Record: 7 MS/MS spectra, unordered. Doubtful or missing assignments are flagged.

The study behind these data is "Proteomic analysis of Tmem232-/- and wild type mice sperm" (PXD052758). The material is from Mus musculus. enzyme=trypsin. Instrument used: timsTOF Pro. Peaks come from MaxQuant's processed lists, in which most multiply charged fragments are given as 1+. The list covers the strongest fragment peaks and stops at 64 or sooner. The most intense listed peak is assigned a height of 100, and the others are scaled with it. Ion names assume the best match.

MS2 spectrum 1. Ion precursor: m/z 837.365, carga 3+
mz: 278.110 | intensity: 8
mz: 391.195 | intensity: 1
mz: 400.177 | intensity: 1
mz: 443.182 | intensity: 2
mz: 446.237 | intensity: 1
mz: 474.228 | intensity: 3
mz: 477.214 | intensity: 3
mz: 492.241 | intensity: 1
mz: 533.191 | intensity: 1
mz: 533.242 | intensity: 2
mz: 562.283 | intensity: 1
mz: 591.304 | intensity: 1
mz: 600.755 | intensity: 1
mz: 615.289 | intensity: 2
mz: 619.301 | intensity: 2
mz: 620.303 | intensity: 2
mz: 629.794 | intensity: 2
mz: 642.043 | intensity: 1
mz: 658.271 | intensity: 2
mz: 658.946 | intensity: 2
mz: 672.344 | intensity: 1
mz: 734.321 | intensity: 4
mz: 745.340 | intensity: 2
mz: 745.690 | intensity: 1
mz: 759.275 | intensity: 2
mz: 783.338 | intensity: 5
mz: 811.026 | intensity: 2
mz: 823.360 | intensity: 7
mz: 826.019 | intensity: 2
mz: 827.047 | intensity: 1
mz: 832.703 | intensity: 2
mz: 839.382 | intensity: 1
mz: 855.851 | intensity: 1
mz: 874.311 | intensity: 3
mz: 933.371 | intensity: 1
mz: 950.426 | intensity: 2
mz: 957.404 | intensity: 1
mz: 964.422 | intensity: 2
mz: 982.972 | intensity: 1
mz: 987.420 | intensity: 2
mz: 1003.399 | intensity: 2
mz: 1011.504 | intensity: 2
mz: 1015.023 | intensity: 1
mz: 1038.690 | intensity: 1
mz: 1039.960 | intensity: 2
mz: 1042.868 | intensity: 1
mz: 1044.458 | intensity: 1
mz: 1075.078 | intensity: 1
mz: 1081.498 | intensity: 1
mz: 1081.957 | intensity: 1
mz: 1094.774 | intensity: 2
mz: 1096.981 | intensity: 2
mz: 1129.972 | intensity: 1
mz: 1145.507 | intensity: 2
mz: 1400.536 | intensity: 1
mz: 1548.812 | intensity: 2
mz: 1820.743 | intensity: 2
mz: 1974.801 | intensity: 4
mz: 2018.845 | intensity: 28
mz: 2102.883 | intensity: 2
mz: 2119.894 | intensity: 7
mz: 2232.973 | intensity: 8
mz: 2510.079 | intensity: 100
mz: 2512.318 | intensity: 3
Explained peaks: 562.283: y4; 619.301: y5 +G; 734.321: y6 +D; 1820.743: y15; 2018.845: y17 +PT; 2119.894: y18 +T; 2232.973: y19 +L; 278.110: b2 +YN; 391.195: b3 +L; 492.241: b4 +T; 2102.883: y18-NH3; 474.228: b4-H2O; 672.344: b6-H2O; 2510.079: precursor
Possible identities:
#1 YNLTPTIFFC(cam)ATPPDDGNLC(cam)R with a calcium ion in place of two protons (+37.947 Da) (unlocalised): 0.40

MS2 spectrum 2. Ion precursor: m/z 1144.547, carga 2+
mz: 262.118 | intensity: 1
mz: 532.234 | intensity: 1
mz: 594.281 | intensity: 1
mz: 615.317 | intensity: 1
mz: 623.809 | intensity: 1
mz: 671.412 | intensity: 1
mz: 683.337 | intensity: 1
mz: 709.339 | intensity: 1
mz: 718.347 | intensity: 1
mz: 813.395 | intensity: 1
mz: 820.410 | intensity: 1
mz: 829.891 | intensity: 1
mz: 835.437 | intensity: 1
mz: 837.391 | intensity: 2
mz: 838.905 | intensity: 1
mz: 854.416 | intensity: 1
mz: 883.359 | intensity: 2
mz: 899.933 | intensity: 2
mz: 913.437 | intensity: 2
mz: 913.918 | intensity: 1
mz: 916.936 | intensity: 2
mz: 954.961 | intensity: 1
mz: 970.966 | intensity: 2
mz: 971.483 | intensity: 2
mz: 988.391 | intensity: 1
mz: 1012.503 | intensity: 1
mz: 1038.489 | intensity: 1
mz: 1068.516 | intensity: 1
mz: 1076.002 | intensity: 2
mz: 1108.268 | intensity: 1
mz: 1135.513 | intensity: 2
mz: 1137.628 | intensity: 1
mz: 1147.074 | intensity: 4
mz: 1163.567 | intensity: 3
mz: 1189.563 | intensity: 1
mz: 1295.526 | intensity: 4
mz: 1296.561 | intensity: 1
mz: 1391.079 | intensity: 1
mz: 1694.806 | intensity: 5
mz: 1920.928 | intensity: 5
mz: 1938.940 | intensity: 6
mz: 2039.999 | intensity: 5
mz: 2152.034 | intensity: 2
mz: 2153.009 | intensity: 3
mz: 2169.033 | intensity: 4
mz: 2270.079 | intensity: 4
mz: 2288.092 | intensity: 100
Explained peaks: 594.281: y5; 837.391: y8 +TAA; 1038.489: y11 +GGS; 615.317: b7; 1163.567: b13; 1694.806: b20; 913.437: b21(2+) +M; 1938.940: b22 +I; 2039.999: b23 +T; 2169.033: b24 +E; 718.347: y7-H2O; 838.905: b20-H2O(2+); 1920.928: b22-H2O; 2152.034: b24-NH3; 1076.002: b24-H2O(2+); 2288.092: precursor; 262.118: GFG internal
Possible identities:
#1 KAPGFGGFGSSAVSGGSTAAMITET: 0.90

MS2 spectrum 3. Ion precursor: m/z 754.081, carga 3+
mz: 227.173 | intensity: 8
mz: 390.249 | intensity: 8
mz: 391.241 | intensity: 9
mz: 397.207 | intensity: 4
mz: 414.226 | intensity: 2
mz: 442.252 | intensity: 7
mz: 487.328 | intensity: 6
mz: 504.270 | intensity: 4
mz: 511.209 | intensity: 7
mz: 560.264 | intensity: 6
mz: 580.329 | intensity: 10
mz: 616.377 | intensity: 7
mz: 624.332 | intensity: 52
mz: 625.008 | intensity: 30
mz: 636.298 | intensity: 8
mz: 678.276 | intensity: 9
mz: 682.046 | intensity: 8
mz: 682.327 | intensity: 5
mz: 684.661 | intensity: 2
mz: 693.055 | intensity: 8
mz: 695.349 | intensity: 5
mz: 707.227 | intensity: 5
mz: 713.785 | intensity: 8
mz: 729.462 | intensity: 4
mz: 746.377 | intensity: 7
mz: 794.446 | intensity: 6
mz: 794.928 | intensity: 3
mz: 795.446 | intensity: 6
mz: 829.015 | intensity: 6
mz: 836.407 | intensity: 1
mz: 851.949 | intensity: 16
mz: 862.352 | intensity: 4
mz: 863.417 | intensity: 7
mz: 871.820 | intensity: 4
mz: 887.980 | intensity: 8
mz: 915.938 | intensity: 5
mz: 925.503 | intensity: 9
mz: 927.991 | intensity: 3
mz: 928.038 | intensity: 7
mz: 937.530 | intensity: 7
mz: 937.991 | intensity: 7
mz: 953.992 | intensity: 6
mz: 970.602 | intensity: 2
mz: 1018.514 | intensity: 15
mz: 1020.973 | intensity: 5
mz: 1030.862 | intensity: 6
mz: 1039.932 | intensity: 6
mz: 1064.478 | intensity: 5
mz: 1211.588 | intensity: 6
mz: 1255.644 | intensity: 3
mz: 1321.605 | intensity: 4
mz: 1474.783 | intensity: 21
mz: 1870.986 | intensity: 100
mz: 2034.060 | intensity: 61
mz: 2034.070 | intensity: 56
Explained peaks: 487.328: y4; 616.377: y5 +E; 729.462: y6 +L; 970.602: y8 +QL; 1474.783: y13; 794.446: y14(2+) +I; 851.949: y15(2+) +D; 1870.986: y17 +PA; 2034.060: y18 +Y; 227.173: b2 +LL; 397.207: PADI internal
Possible identities:
#1 LLYPADIPVGNDQLLELLNK, carrying a sodium ion in place of a proton (+21.982 Da) at an undetermined site: 0.40

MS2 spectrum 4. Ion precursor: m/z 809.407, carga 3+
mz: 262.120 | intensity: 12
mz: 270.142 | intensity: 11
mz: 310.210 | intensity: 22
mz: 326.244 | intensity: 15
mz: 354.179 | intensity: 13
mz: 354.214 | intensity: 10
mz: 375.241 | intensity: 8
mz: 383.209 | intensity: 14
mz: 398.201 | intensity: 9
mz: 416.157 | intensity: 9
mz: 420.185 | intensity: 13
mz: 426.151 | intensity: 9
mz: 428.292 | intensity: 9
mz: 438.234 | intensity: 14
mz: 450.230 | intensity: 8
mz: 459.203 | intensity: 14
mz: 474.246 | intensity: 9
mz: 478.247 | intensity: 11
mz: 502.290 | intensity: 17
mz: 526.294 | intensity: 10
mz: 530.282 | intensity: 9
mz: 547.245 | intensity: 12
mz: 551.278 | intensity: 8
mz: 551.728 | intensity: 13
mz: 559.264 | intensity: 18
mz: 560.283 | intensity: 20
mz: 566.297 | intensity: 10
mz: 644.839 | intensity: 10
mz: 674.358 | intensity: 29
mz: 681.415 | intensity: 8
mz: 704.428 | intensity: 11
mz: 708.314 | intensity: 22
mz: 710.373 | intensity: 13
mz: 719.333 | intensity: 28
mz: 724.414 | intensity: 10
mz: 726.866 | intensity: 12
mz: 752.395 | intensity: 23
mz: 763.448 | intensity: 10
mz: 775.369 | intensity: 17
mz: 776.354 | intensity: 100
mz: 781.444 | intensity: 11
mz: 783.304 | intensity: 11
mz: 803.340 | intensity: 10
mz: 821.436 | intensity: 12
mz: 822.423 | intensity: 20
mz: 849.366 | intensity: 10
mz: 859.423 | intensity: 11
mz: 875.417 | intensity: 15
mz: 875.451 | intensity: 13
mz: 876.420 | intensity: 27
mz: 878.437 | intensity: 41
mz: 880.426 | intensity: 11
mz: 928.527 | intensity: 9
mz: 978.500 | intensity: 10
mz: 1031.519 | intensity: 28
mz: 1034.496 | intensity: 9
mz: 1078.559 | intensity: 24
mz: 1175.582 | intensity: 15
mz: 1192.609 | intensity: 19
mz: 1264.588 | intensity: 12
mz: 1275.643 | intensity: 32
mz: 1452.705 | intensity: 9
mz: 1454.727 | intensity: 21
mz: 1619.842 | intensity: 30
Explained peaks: 547.245: y4; 719.333: y6 +TA; 776.354: y7 +G; 875.417: y8 +V; 1031.519: y10 +GV; 783.304: b7; 1452.705: b14; 726.866: b14(2+); 1264.588: b12-H2O; 326.244: LLV internal
Possible identities:
#1 STEPC(cam)AHLLVSSIGVVGTAEQN(deam)R: 0.70
#2 STEPC(cam)AHLLVSSIGVVGTAEQ(deam)NR: 0.20
These differ only in where the modification sits.

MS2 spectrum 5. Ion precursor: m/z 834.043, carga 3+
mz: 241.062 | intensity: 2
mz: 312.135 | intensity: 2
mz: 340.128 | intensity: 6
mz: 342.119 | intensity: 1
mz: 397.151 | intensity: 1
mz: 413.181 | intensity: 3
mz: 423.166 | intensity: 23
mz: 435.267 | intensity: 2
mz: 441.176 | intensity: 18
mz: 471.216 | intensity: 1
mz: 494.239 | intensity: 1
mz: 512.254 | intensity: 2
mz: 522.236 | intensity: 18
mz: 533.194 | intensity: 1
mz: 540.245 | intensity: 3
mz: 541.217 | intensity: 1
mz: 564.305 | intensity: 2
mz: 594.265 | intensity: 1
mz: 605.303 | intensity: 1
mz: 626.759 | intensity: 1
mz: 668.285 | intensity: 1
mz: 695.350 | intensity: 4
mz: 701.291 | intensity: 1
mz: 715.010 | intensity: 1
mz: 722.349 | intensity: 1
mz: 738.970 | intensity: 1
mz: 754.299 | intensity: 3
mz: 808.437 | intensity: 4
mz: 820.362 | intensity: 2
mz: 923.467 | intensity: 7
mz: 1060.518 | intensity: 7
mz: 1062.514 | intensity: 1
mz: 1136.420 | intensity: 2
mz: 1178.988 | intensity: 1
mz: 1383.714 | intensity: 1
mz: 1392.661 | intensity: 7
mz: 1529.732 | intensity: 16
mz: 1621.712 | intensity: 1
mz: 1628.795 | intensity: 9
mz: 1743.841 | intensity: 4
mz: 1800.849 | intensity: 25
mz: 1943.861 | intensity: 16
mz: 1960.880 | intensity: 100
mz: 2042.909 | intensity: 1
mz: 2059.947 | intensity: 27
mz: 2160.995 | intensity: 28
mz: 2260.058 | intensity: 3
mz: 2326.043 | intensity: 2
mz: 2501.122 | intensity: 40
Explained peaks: 435.267: y3 +LFR; 564.305: y4 +E; 695.350: y5 +M; 808.437: y6 +L; 923.467: y7 +D; 1060.518: y8 +H; 1392.661: y11 +GQF; 1529.732: y12 +H; 1628.795: y13 +V; 1743.841: y14 +D; 1800.849: y15 +G; 1960.880: y16 +C(cam); 2059.947: y17 +V; 2160.995: y18 +T; 2260.058: y19 +V; 241.062: b2 +C(pyrocam)P; 340.128: b3 +V; 441.176: b4 +T; 540.245: b5 +V; 2326.043: b20; 1943.861: y16-NH3; 2042.909: y17-NH3; 423.166: b4-H2O; 522.236: b5-H2O; 312.135: a3; 413.181: a4; 512.254: a5
Possible identities:
#1 C(pyrocam)PVTVC(cam)GDVHGQFHDLMELFR: 0.75

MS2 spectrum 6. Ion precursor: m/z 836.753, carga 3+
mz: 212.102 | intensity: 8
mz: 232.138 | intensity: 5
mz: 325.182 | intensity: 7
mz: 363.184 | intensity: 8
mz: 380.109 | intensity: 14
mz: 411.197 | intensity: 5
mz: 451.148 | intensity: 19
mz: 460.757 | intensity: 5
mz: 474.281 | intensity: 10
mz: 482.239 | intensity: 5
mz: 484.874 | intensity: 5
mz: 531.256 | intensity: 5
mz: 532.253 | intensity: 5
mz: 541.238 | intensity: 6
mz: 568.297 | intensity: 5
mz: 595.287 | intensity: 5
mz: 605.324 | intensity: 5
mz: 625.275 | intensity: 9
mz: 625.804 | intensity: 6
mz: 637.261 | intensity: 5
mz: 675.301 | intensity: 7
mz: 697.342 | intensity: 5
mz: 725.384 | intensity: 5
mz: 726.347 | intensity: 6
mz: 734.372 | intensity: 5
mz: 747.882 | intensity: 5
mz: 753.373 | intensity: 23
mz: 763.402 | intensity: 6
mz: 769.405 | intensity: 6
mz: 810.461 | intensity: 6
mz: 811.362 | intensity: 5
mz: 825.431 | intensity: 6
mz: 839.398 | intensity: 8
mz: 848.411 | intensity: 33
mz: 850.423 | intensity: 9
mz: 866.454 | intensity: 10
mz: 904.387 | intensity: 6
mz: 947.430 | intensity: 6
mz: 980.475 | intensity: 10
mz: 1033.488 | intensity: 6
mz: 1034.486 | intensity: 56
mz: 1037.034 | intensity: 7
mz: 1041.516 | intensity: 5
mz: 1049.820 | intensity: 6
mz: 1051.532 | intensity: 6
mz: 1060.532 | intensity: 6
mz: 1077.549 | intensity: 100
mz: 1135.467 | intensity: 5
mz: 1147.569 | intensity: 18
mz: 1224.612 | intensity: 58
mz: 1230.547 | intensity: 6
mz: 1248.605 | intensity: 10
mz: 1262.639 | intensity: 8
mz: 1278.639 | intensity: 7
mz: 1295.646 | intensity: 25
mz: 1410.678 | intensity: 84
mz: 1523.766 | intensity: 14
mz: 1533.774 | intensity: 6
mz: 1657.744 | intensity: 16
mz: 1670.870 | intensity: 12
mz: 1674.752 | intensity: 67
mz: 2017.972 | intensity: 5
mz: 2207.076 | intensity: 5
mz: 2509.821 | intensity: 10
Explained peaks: 474.281: y3 +WIR; 605.324: y4 +M; 848.411: y6 +DQ; 1034.486: y7 +W; 1147.569: y8 +I; 2207.076: y18; 532.253: b5; 1248.605: b12; 980.475: y16-NH3(2+)
Possible identities:
#1 ISTTESGKDESLIIWDQMWIR: 0.90

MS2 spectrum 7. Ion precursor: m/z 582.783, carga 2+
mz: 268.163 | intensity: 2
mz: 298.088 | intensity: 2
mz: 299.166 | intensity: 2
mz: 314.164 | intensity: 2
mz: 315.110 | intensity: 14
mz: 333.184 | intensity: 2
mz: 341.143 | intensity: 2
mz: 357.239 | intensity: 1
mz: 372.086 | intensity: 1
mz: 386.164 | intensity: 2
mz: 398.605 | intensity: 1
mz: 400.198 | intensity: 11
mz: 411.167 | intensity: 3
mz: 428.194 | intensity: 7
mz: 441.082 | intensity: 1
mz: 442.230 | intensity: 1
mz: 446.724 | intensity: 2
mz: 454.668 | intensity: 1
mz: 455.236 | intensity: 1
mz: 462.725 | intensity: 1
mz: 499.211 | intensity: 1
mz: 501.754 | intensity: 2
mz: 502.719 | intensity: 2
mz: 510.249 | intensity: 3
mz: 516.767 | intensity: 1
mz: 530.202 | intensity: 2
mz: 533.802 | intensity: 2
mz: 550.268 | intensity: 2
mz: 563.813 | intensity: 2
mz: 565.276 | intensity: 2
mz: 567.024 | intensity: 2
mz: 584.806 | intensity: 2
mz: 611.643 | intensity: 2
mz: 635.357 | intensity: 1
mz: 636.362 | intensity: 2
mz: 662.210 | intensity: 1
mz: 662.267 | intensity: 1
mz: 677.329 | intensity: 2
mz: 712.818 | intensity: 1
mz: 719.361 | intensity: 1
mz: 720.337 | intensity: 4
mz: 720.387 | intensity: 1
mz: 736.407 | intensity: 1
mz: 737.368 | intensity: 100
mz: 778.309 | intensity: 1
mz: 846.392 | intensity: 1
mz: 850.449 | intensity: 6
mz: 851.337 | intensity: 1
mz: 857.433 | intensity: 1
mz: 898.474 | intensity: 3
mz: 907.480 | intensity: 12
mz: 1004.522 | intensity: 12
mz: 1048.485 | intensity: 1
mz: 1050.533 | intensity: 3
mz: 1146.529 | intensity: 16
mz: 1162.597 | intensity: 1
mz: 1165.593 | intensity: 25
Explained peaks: 333.184: y3 +GTR; 737.368: y7; 850.449: y8 +I; 1004.522: y10 +PG; 315.110: b3 +C(cam)PG; 428.194: b4 +I; 550.268: y5-NH3; 719.361: y7-H2O; 720.337: y7-NH3; 400.198: a4; 268.163: PGI internal
Possible identities:
#1 C(cam)PGIP(ox)GPHGTR: 0.70